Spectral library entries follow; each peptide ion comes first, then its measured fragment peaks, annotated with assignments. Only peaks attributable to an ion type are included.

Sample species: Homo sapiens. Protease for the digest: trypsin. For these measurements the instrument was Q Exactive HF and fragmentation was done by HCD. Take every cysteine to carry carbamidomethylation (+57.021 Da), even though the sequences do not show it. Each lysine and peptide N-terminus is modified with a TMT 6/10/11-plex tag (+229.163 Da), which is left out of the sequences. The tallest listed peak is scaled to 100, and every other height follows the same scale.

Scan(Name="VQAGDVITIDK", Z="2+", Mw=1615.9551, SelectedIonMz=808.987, peakList=[(230.1701, 100, "whole tag"), (376.2756, 45, "y1"), (700.3827, 33, "b5"), (457.2971, 28, "b2"), (329.2383, 19, "b1"), (301.2435, 13, "a1"), (799.4505, 12, "b6"), (585.3553, 11, "b4"), (705.4340, 11, "y4"), (429.3022, 8, "a2"), (491.3028, 8, "y2"), (912.5363, 6, "b7"), (1241.7008, 6, "b10")])
Estimated confidence: 0.99

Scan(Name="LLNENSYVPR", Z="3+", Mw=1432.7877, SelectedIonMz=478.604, peakList=[(343.2539, 100, "b1"), (272.1716, 75, "y2"), (175.1190, 60, "y1"), (456.3381, 59, "b2"), (230.1703, 56, "whole tag"), (570.3816, 53, "b3"), (255.1451, 51, "y2-NH3"), (371.2401, 43, "y3"), (136.0757, 41, "immonium Y"), (315.2591, 33, "a1"), (534.3036, 29, "y4"), (621.3354, 28, "y5"), (699.4236, 22, "b4"), (223.1077, 17, "internal SY-CO"), (671.4289, 15, "a4"), (158.0924, 12, "y1-NH3"), (428.3434, 11, "a2"), (542.3865, 11, "a3"), (735.3786, 9, "y6"), (718.3507, 8, "y6-NH3"), (251.1026, 7, "internal SY"), (813.4664, 6, "b5"), (254.1611, 5, "y2-H2O"), (365.1455, 5, "internal NSY"), (112.0872, 5, "immonium R-NH3"), (796.4395, 4, "b5-NH3")])
Estimated confidence: 0.99

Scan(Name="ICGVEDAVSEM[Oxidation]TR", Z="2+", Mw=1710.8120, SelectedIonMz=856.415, peakList=[(230.1702, 100, "whole tag"), (824.4137, 62, "precursor-CH4SO^2+"), (903.4439, 52, "b6"), (745.3833, 49, "y7-CH4SO"), (175.1189, 30, "y1"), (974.4813, 27, "b7"), (315.2591, 26, "a1"), (343.2538, 23, "b1"), (1305.5728, 22, "y12-CH4SO"), (659.3756, 17, "b4"), (560.3069, 14, "b3"), (631.3798, 13, "a4"), (359.2032, 12, "y3-CH4SO"), (503.2848, 12, "b2"), (259.1400, 12, "y2-NH3"), (788.4174, 11, "b5"), (1145.5435, 11, "y11-CH4SO"), (1073.5491, 10, "b8"), (860.4097, 9, "y8-CH4SO"), (276.1667, 9, "y2"), (158.0924, 8, "y1-NH3"), (1418.6549, 8, "b11-H2O"), (1160.5815, 6, "b9"), (989.4530, 6, "y9-CH4SO"), (317.1277, 5, "internal CGV")])
Estimated confidence: 0.99

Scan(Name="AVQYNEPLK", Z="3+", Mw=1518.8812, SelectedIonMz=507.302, peakList=[(528.3345, 100, "b3"), (136.0758, 85, "immonium Y"), (376.2757, 80, "y1"), (400.2758, 73, "b2"), (489.3599, 55, "y2"), (586.4128, 55, "y3"), (230.1704, 53, "whole tag"), (301.2073, 50, "b1"), (691.3979, 21, "b4"), (372.2809, 17, "a2"), (500.3394, 15, "a3"), (273.2124, 15, "a1"), (805.4402, 15, "b5"), (663.4023, 12, "a4"), (226.0823, 11, "internal NE-H2O"), (293.7101, 7, "y3^2+"), (697.4457, 6, "y4-H2O"), (278.1135, 6, "internal YN"), (244.0927, 6, "internal NE"), (777.4453, 5, "a5"), (917.4557, 4, "b6-NH3"), (934.4829, 4, "b6")])
Estimated confidence: 0.99